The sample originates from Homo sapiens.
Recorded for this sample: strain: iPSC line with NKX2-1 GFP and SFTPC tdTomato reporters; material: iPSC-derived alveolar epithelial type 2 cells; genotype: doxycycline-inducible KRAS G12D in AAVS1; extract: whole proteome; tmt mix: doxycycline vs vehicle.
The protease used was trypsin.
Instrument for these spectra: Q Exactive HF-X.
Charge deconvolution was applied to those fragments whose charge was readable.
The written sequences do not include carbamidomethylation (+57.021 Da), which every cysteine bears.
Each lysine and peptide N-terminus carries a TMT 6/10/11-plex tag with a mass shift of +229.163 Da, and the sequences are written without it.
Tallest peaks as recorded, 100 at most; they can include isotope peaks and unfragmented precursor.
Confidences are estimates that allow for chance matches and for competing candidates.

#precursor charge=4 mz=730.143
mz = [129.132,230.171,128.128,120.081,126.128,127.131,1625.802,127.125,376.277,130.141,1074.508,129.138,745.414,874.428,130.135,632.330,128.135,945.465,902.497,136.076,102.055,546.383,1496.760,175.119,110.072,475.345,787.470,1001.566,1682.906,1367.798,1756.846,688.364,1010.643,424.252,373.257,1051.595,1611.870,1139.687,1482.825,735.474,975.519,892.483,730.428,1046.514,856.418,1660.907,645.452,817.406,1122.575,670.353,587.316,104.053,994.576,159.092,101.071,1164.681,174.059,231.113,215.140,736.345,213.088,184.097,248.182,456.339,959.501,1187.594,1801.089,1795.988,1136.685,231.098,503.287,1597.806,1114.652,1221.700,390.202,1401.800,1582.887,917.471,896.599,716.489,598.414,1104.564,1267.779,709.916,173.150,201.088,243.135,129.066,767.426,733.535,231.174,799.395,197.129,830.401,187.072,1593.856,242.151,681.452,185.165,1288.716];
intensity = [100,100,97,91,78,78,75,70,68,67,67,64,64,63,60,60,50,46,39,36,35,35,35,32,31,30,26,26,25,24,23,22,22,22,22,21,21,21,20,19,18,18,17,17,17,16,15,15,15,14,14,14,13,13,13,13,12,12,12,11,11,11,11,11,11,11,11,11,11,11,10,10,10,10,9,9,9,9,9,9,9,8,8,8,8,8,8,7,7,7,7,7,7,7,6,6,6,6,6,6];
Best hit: VVGIHMQGLGCDEMLQGFAVAVK, 0.99
Modifications: only the fixed ones
Matched intensity: 54%
Bond coverage: 14 of 22
Taxon: Homo sapiens
Measured neutral mass: 2916.543 Da
Assignments: immonium Q (101.071) | immonium E (102.055) | immonium M (104.053) | immonium H (110.072) | immonium F (120.081) | reporter ion (126.128) | reporter ion (127.125) | reporter ion (127.131) | reporter ion (128.128) | reporter ion (128.135) | reporter ion (129.132) | reporter ion (129.138) | reporter ion (130.135) | reporter ion (130.141) | whole tag (230.171) | whole tag M+1 (231.174) | internal-AVA (242.151) | y1 (376.277) | y2 (475.345) | y3 (546.383) | b4 (598.414) | y4 (645.452) | y5 (716.489) | b5 (735.474) | b7 (994.576) | b8 (1051.595) | a9 (1136.685) | b9 (1164.681) | b10 (1221.700) | b12 (1496.760) | a13 (1597.806) | b13 (1625.802) | b14 (1756.846)